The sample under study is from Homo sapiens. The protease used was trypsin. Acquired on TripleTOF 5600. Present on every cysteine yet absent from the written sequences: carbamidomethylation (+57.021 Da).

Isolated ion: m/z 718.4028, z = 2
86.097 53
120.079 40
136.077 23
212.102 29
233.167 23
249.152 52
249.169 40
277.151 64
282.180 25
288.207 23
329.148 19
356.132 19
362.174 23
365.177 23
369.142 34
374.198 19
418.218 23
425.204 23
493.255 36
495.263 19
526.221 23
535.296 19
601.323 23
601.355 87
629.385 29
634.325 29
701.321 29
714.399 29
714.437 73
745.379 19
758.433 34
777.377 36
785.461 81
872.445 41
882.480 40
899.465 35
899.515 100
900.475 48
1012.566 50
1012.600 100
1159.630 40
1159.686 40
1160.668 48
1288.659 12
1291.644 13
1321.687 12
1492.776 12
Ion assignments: y2 +LR at 288.207; y5 +ANQ at 601.355; y6 +I at 714.437; y7 +A at 785.461; y8 +N at 899.515; y9 +L at 1012.600; y10 +F at 1159.686; b2 +YL at 277.151; y8-17 at 882.480; b5-17 at 634.325; imm. L/I at 86.097; imm. F at 120.079; imm. Y at 136.077
Interpretation: YLFLNAIANQLR (firm, 99%)
Monoisotopic mass: 1434.7983 Da
Precursor error: -5.1 ppm
Share of listed intensity explained: 44%
Bonds covered: 7 of 11
Stretches of unproven order: Y1-L2, A8-Q10, L11-R12